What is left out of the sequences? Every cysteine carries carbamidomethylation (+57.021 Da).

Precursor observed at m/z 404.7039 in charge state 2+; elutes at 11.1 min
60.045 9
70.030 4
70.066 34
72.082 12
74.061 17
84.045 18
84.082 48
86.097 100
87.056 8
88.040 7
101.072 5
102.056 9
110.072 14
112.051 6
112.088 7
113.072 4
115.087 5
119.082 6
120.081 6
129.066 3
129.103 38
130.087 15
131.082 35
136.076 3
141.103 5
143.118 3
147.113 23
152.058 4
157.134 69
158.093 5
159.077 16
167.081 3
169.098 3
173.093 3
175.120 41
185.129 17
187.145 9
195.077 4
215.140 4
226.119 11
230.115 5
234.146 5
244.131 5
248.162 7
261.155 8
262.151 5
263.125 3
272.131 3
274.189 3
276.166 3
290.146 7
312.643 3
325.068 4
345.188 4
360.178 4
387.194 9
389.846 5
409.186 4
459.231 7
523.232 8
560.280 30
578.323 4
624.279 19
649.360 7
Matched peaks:
* 175.120 = y1
* 262.151 = y2
* 409.186 = y3
* 523.232 = y4
* 624.279 = y5
* 312.643 = y5++
* 185.129 = b2
* 158.093 = y1-NH3
* 345.188 = y3-CH4SO
* 459.231 = y4-CH4SO
* 560.280 = y5-CH4SO
* 360.178 = y6-H2O++
* 157.134 = a2
* 60.045 = imm. S
* 74.061 = imm. T
* 86.097 = imm. L/I
* 87.056 = imm. N
* 112.088 = imm. R-NH3
Top hit: ALTNM(ox)SR
Probability correct: 0.98
Alternative assignments: none close
Precursor mass error: +2.9 ppm; Matched intensity: 45%; Protein's organism: Homo sapiens; Precursor neutral mass: 807.393 Da; Residues the ladder does not order: A1-L2

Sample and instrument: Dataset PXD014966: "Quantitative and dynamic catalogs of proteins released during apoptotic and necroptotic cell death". Origin (species): Homo sapiens. Digest: trypsin. Which fragmentation method? HCD.